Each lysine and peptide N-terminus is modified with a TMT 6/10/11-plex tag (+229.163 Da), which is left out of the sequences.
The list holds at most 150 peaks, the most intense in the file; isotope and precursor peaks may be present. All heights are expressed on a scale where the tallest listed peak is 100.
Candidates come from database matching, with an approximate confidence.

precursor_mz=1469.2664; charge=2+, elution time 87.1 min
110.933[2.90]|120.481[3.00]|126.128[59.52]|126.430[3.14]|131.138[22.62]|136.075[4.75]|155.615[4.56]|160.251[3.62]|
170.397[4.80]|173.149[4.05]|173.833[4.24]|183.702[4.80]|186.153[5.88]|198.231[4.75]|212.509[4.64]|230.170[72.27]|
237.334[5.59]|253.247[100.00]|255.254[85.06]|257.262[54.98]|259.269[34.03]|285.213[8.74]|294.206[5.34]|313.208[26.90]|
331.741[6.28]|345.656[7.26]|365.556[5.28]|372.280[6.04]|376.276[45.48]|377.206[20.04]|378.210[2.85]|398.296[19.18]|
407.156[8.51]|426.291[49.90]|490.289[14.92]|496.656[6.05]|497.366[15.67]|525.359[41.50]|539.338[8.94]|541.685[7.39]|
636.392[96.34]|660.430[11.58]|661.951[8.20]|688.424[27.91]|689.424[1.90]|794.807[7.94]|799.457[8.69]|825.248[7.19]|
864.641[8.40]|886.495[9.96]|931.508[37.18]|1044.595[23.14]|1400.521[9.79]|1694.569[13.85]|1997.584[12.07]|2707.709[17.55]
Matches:
- M(ox)LVYQDLLTGDELLSDSYPYK [fairly high, 90%]
Mods: oxidation on M1
Elemental formula: C128[13C]8H211N25[15N]2O42S
Bond coverage: 7 of 20
Species: Pisum sativum
Residues the ladder does not order: V3-D16
Matched peaks:
376.276	y1
539.338	y2
636.392	y3
799.457	y4
886.495	y5
377.206	b1
490.289	b2
426.291	b2-CH4SO
525.359	b3-CH4SO
688.424	b4-CH4SO
931.508	b6-CH4SO
1044.595	b7-CH4SO
407.156	int. YQD
136.075	imm Y
230.170	tag ion
126.128	reporter
131.138	reporter
378.210	b1 isotope
689.424	b4-CH4SO isotope

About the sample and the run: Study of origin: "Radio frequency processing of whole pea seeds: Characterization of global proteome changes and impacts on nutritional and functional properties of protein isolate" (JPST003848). Organism(s): Lathyrus oleraceus subsp. oleraceus. Digestion was done with trypsin. Run on Q Exactive.